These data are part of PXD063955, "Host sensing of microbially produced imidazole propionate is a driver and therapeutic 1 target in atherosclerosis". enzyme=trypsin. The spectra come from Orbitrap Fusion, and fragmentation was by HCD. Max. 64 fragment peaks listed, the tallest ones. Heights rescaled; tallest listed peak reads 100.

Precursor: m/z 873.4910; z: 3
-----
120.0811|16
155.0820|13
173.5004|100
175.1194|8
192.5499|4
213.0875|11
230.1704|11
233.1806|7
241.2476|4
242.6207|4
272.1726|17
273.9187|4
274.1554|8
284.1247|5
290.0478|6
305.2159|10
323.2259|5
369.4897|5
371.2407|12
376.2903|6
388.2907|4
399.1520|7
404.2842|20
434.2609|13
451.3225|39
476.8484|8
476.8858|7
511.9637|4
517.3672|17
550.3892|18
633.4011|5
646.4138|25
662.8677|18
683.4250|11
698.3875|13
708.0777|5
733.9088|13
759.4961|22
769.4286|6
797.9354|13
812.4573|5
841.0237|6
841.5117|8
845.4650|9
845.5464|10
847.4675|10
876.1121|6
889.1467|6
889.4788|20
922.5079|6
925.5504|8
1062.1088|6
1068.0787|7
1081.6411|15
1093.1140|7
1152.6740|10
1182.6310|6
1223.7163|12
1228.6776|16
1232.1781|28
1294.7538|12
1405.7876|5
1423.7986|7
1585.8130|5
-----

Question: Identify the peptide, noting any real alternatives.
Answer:
* (+304.21)-EEAK(+304.21)EEAAAGVLEQAIPVR | very strong

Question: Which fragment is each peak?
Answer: y1 = 175.1194 | y3 = 371.2407 | y6 = 683.4250 | y7 = 812.4573 | y8 = 925.5504 | y10 = 1081.6411 | y11 = 1152.6740 | y12 = 1223.7163 | y13 = 1294.7538 | y14 = 1423.7986 | y18^2 = 1093.1140 | b1 = 434.2609 | b6^2 = 662.8677 | b7^2 = 698.3875 | b8^2 = 733.9088 | b9^2 = 769.4286 | b10^2 = 797.9354 | b11^2 = 847.4675 | b15^2 = 1068.0787 | y14-H2O = 1405.7876 | tag ion = 305.2159

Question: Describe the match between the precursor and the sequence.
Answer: Error -2.3 ppm vs. calculated m/z 873.4930.